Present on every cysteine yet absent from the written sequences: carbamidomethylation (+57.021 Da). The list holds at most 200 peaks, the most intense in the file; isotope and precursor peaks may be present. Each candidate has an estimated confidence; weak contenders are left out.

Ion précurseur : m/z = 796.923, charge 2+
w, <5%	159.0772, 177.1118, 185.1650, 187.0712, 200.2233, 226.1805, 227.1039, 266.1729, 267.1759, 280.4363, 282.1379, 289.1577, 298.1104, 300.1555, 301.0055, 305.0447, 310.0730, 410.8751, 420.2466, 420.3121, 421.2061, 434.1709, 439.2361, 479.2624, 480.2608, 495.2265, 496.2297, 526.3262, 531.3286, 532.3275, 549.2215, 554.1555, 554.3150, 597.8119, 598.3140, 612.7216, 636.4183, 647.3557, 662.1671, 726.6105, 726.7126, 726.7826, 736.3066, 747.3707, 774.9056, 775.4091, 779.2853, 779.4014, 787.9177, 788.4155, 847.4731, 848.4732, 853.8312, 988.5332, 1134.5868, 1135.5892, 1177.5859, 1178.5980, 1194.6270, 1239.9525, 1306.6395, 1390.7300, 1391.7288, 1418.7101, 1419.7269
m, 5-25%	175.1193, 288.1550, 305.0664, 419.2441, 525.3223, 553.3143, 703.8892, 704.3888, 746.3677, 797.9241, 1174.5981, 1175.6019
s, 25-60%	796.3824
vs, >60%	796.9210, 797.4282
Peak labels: 159.0772 a2, 175.1193 y1, 187.0712 b2, 300.1555 b3, 419.2441 y3, 420.2466 y3 iso1, 597.8119 y10(2+), 598.3140 y10(2+) iso1, 647.3557 y5, 703.8892 y12(2+), 704.3888 y12(2+) iso1, 746.3677 b7, 747.3707 b7 iso1, 787.9177 parent-H2O(2+), 788.4155 parent-H2O(2+) iso1, 796.9210 parent(2+), 797.4282 parent(2+) iso1, 797.9241 parent(2+) iso2, 847.4731 y7, 848.4732 y7 iso1, 1174.5981 b11, 1175.6019 b11 iso1, 1177.5859 y10-NH3, 1178.5980 y10-NH3 iso1, 1194.6270 y10
Plausible peptides: {"GELVPLDTVLDMLR + a sodium ion in place of a proton (+21.982 Da) (site open)": 0.90}
Organism: Mus musculus

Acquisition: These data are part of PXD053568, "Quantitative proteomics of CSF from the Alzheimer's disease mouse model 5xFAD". Sample from Mus musculus. Sample details: material: cerebrospinal fluid. Protease used: trypsin. Fragment spectra were generated by HCD and measured on Q Exactive HF.